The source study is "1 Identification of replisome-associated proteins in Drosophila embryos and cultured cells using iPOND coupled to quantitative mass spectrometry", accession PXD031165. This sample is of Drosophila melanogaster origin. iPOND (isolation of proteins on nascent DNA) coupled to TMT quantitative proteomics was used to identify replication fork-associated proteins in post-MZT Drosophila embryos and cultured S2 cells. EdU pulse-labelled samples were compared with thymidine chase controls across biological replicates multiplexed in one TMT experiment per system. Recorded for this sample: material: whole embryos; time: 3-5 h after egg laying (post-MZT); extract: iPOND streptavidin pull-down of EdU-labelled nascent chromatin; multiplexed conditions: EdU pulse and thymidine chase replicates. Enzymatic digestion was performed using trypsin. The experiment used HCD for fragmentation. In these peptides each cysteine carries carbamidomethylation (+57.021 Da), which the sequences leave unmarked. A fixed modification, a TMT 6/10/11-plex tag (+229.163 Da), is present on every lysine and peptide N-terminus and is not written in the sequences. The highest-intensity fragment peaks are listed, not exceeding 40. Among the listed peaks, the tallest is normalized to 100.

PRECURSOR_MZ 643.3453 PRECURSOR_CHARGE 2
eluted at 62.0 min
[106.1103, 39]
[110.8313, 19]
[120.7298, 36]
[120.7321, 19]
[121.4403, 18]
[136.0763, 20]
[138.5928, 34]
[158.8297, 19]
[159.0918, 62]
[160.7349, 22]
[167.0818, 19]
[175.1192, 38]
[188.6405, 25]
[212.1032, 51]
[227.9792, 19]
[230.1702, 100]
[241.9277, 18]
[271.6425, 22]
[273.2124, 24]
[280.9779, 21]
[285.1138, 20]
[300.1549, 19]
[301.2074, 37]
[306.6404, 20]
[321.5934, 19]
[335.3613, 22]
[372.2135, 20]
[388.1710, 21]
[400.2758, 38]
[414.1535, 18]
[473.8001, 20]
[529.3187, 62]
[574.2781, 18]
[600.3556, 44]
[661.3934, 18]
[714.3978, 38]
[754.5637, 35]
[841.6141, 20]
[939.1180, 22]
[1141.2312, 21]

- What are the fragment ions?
  175.12: y1
301.21: b1
400.28: b2
529.32: b3
600.36: b4
714.40: b5
273.21: a1
300.15: internal VEA
159.09: W immonium
230.17: tag ion

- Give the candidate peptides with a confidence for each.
  AVEANPNWR [0.99]

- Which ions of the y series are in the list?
  y1.